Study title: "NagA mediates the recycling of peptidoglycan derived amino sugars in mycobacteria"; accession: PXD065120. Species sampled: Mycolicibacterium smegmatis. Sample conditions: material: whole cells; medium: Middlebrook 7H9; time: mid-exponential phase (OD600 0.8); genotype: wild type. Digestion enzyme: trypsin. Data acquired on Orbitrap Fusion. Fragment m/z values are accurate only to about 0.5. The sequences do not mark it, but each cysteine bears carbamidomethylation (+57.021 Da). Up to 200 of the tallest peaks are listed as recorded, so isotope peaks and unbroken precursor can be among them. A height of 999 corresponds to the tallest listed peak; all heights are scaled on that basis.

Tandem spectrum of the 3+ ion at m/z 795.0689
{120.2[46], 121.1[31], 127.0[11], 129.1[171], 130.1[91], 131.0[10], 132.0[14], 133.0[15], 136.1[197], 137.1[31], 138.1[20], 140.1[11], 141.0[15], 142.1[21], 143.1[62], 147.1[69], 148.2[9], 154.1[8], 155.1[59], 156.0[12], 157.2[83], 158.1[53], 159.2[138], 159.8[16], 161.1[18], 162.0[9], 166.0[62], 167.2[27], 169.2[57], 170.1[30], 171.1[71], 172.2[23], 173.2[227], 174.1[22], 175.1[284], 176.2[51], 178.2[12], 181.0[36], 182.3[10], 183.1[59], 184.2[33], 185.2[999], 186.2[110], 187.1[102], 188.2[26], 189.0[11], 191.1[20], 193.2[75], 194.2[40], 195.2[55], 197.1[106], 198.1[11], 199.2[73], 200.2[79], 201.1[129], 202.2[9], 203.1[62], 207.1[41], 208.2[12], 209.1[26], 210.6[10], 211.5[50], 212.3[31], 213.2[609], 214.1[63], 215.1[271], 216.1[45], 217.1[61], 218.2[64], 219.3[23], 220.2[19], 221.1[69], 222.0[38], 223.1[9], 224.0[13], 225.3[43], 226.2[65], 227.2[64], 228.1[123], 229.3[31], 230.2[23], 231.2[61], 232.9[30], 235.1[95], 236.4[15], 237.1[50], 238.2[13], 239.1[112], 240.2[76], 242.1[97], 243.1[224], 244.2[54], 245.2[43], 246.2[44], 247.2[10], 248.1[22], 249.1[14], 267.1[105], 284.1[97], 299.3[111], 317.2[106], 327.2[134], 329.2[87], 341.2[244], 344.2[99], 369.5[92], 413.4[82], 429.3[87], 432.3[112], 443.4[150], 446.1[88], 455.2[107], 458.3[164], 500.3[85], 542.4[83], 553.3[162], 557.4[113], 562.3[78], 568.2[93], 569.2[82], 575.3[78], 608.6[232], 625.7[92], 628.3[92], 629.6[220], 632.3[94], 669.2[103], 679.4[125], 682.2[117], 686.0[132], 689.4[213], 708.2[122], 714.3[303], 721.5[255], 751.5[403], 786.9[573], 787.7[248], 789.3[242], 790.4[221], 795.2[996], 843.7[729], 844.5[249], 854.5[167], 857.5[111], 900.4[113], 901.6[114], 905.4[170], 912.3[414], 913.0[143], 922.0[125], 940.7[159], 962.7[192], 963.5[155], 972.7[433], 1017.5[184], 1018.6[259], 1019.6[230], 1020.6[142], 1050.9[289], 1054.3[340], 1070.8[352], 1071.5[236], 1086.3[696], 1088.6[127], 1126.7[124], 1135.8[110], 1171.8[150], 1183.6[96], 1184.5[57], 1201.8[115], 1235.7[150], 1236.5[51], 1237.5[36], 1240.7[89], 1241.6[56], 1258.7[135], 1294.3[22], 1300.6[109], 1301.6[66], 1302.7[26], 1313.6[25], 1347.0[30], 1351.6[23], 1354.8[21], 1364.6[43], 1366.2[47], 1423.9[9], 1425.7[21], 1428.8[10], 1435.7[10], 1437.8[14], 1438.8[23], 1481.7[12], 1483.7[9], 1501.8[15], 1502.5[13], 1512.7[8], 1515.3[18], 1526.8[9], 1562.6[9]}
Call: VLAGVTEIVHEM[Oxidation]AGGLTGGEEAAR 99%
Share of listed intensity explained: 28%
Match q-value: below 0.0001
Protein: Arginine biosynthesis bifunctional protein ArgJ (argJ, A0QYT1)
Taxon: Mycolicibacterium smegmatis
Measured neutral mass: 2382.185 Da
Peak identities: y1-H2O (157.2), y3 2+ (159.2), y1 (175.1), a2 (185.2), b2-H2O (195.2), b2 (213.2), y2-H2O (228.1), y2 (246.2), b3 (284.1), y3 (317.2), b4 (341.2), y4 (446.1), y5 (575.3), y6 (632.3), y7 (689.4), y15 2+ (751.5), p-H2O 3+ (789.3), y17 2+ (857.5), y18 2+ (922.0), y19 2+ (972.7), y11 (1017.5), y21 2+ (1050.9), y22 2+ (1086.3), y12 (1088.6), y13 (1235.7), y13 isotope (1236.5), y14 (1364.6)